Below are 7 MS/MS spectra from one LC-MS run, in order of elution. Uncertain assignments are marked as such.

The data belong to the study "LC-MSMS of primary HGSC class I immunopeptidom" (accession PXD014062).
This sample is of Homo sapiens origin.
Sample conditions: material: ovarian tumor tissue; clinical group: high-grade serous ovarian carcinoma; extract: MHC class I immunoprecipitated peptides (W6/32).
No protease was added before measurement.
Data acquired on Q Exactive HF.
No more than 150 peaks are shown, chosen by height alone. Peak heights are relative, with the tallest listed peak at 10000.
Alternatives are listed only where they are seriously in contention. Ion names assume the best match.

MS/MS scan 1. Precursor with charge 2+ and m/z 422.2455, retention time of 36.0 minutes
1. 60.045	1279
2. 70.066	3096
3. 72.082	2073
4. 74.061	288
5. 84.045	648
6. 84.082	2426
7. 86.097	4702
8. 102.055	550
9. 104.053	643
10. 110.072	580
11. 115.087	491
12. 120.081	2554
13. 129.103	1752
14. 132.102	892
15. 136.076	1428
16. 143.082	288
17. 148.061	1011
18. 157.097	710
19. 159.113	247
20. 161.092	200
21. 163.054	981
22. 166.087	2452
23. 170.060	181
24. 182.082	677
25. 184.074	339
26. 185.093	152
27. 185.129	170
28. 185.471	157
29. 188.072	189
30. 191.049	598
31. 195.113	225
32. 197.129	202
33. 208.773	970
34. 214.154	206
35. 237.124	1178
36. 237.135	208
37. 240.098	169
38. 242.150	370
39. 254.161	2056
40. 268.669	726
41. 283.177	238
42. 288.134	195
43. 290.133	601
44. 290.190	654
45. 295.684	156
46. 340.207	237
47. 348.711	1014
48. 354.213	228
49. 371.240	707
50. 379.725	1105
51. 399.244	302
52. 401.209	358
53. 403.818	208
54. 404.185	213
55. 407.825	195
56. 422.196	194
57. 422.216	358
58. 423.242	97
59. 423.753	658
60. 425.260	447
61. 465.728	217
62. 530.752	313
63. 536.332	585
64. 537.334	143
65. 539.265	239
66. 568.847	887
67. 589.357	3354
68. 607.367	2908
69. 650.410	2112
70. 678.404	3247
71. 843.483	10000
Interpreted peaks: {"166.087": "y1", "237.124": "y2", "254.161": "b2", "536.332": "b5", "268.669": "b5^2", "607.367": "b6", "678.404": "b7", "237.135": "b2-17", "589.357": "b6-18", "650.410": "a7", "843.483": "p", "283.177": "internal PGK", "354.213": "internal PGKA", "70.066": "Imm-P", "84.082": "Imm-K-17", "120.081": "Imm-F", "537.334": "b5 isotope"}
Plausible peptides:
  PRPGKAAF (confidence 60%)

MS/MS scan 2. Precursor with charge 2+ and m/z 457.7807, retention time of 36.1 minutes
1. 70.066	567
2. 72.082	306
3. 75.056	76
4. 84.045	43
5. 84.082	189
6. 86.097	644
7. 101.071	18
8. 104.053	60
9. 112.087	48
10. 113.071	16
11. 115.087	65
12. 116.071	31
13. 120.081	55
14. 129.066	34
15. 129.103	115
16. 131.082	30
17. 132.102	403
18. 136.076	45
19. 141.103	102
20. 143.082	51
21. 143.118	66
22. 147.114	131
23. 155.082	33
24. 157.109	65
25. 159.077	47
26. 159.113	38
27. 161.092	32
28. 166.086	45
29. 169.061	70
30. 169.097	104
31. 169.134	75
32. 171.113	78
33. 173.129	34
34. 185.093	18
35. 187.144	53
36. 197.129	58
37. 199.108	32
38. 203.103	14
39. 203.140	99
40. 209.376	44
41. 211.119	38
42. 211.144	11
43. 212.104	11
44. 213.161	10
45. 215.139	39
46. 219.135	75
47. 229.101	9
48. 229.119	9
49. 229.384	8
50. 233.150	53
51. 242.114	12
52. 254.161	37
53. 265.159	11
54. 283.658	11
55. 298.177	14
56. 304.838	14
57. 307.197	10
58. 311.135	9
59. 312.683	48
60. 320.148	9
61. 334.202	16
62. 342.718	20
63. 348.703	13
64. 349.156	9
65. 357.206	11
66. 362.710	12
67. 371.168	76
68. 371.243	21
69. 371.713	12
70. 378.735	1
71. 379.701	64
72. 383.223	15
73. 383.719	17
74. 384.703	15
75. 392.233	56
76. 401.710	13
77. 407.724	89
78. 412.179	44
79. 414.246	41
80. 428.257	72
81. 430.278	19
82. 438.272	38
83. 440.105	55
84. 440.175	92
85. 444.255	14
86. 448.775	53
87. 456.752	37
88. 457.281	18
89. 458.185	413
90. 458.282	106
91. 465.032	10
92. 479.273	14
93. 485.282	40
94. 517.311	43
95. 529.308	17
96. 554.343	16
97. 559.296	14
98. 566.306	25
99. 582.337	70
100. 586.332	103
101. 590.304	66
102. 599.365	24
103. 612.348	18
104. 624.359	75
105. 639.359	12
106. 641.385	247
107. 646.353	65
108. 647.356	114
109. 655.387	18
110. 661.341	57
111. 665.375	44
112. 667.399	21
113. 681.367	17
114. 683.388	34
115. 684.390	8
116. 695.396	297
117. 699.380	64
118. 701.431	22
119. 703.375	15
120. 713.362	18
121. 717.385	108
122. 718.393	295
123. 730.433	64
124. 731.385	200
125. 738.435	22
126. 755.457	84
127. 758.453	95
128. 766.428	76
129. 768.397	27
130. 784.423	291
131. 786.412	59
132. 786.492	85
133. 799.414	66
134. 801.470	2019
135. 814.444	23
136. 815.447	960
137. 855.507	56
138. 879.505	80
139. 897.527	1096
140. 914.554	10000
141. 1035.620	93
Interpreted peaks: {"132.102": "y1", "203.140": "y2", "430.278": "y4", "701.431": "y7", "758.453": "y8", "414.246": "b4", "485.282": "b5", "641.385": "b6", "392.233": "b8^2", "624.359": "b6-17", "312.683": "b6-17^2", "695.396": "b7-17", "766.428": "b8-17", "383.223": "b8-18^2", "383.719": "b8-17^2", "448.775": "p-18^2", "914.554": "p", "86.097": "Imm-L/I", "112.087": "Imm-R-17"}
Plausible peptides:
  RGSLARAAL (confidence 75%)
Looks chimeric with: VPAEARTGL (2+), giving b2 197.129, y5 517.311, y6 646.353, y7 717.385, y8 814.444

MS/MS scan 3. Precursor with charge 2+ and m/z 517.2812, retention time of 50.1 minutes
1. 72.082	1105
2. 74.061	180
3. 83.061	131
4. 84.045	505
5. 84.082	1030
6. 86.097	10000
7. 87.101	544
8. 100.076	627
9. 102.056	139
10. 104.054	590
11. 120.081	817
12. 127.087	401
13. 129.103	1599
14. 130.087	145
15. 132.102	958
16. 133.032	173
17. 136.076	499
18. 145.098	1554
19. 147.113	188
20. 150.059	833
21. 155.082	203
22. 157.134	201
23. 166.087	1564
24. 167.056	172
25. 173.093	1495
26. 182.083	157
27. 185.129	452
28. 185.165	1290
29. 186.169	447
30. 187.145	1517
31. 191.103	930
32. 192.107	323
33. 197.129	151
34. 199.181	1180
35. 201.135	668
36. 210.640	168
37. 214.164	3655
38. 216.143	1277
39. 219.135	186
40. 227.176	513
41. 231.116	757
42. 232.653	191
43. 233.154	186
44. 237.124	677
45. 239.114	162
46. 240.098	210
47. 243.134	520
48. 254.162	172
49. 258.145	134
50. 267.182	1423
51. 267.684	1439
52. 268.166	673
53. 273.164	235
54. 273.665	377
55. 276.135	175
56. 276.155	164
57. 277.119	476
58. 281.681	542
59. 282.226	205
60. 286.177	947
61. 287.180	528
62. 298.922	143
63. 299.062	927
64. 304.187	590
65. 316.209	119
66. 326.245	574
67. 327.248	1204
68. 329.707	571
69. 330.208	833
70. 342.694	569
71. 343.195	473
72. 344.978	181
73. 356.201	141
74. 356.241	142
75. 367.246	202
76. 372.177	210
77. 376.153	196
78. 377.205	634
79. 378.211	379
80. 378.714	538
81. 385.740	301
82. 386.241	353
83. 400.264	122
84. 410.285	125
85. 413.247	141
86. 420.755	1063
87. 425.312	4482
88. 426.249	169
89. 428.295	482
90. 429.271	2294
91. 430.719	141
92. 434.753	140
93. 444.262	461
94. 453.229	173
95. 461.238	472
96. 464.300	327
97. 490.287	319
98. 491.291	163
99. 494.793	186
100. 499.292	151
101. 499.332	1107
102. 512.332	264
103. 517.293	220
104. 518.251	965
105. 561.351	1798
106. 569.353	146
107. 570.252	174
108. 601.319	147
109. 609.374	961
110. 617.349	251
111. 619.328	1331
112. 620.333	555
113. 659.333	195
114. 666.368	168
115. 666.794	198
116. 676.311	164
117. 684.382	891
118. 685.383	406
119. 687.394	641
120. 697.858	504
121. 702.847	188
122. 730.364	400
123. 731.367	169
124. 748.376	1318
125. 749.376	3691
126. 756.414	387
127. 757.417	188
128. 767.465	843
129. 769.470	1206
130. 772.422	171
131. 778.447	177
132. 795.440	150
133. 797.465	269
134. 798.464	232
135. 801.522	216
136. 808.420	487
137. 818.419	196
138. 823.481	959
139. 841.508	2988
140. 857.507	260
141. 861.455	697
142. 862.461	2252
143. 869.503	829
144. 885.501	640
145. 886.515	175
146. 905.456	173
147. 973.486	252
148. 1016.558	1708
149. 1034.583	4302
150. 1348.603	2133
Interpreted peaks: nothing assigned
Plausible peptides: no reliable match

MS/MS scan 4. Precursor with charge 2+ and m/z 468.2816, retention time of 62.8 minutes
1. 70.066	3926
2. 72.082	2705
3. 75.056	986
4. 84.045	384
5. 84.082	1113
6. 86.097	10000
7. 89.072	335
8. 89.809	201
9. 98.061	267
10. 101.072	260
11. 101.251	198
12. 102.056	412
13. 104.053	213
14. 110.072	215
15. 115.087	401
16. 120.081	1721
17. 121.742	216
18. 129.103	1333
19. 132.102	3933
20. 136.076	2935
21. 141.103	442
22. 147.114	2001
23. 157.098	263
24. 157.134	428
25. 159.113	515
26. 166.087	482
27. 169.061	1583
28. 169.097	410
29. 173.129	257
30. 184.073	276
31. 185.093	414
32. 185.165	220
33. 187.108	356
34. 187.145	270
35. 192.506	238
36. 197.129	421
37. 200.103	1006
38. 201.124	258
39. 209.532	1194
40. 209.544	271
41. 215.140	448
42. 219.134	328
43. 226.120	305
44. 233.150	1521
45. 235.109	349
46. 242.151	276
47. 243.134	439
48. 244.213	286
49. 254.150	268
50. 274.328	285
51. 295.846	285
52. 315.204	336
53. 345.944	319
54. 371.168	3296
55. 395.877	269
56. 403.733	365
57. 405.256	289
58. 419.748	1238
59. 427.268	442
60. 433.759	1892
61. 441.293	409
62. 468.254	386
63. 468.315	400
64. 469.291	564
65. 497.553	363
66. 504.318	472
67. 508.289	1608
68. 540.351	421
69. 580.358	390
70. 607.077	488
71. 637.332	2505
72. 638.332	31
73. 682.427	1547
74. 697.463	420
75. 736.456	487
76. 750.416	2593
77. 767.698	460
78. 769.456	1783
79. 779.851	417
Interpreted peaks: {"132.102": "y1", "233.150": "y2", "736.456": "y6", "200.103": "b2", "427.268": "b4", "540.351": "b5", "215.140": "y2-18", "504.318": "internal KVIY", "72.082": "Imm-V", "84.045": "Imm-Q-17", "84.082": "Imm-K-17", "86.097": "Imm-L/I", "101.072": "Imm-Q", "136.076": "Imm-Y"}
Plausible peptides:
  AQKVIYTL (confidence 75%)

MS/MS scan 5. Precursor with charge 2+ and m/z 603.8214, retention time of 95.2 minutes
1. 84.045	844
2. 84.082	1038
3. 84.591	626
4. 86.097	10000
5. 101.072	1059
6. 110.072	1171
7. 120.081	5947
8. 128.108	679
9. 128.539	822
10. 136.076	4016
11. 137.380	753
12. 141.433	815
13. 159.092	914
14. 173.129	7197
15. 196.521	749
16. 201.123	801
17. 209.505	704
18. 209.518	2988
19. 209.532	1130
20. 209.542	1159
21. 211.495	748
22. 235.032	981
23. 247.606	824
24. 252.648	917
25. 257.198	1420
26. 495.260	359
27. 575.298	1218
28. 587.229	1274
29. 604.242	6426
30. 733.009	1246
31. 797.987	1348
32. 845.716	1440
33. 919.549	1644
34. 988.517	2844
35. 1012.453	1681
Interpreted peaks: nothing assigned
Plausible peptides: unassigned

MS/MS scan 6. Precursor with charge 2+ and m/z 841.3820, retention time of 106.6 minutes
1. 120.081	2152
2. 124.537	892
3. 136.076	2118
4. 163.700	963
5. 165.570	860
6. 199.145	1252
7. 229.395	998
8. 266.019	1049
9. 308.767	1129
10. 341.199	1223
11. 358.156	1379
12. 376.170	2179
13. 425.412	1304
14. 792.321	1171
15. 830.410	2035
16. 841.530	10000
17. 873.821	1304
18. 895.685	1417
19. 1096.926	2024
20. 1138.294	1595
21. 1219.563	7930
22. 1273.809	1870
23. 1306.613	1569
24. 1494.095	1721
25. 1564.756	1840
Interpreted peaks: nothing assigned
Plausible peptides: no reliable match

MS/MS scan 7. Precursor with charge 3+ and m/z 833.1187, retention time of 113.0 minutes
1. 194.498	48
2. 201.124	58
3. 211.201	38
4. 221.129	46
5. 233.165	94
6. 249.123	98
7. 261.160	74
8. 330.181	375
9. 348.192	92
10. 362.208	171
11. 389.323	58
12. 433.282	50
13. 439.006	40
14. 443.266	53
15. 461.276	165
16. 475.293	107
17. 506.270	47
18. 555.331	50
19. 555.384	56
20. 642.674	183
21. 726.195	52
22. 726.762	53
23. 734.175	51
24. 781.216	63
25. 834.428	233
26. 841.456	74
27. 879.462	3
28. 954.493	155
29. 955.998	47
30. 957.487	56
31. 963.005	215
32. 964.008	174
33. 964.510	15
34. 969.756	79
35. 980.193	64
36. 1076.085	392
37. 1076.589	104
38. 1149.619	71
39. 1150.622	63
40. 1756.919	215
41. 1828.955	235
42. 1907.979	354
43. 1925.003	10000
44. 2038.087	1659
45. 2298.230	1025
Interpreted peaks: {"1925.003": "y18", "2298.230": "y21", "2038.087": "b19", "1907.979": "y18-17", "555.331": "b5-18", "201.124": "internal IS", "233.165": "internal FI-28", "261.160": "internal FI", "461.276": "internal FIIS"}
Plausible peptides:
  AQFIISQTPQGQQGLLQAQNLLT (confidence 60%)